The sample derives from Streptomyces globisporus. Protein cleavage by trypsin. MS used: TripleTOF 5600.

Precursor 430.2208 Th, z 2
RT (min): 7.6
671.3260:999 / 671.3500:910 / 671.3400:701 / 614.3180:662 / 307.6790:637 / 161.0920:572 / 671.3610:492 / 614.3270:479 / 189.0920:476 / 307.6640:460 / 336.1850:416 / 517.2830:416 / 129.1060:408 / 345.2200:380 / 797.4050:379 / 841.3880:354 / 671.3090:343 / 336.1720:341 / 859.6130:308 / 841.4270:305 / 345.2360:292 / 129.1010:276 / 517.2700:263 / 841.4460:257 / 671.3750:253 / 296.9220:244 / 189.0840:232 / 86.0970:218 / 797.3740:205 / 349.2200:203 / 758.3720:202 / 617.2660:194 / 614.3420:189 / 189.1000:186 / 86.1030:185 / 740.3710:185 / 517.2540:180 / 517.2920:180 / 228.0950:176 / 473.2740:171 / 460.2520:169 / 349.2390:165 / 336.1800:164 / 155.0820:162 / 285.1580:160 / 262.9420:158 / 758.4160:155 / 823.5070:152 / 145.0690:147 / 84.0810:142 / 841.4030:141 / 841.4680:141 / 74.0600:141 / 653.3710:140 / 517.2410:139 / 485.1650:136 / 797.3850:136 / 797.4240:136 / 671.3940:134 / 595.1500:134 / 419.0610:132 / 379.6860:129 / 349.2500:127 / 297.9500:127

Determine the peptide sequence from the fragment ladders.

A precursor at m/z 430.2208 with charge 2+ means a neutral mass of 858.427 Da.

Reading from the C-terminal end, the y series starts at water plus a proton (19.018):
y ion 345.2200: +326.2022 = a gap that this step does not resolve
y ion 460.2520: +115.0320 = D
y ion 517.2700: +57.0180 = G
y ion 614.3270: +97.0570 = P
y ion 671.3500: +57.0230 = G
y ion 758.3720: +87.0220 = S
Final y -> MH+: 101.06 = T

Combined: TSGPGD<gap 326.2022>. These steps give only the mass of each gap.

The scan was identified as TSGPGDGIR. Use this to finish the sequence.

GIR accounts for the 326.2022 gap (calc. 326.207).
The whole peptide comes to 858.420 Da, against 858.427 measured.

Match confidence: 90%
Explained peaks:
m/z 345.22: y3+ +GIR
m/z 460.25: y4+ +D
m/z 517.27: y5+ +G
m/z 614.33: y6+ +P
m/z 307.66: y6++
m/z 671.35: y7+ +G
m/z 336.18: y7++
m/z 758.37: y8+ +S
m/z 379.69: y8++
m/z 189.08: b2+ +TS
m/z 740.37: y8-H2O+
m/z 228.10: b3-H2O+
m/z 74.06: a1+
m/z 161.09: a2+
m/z 86.10: immonium L/I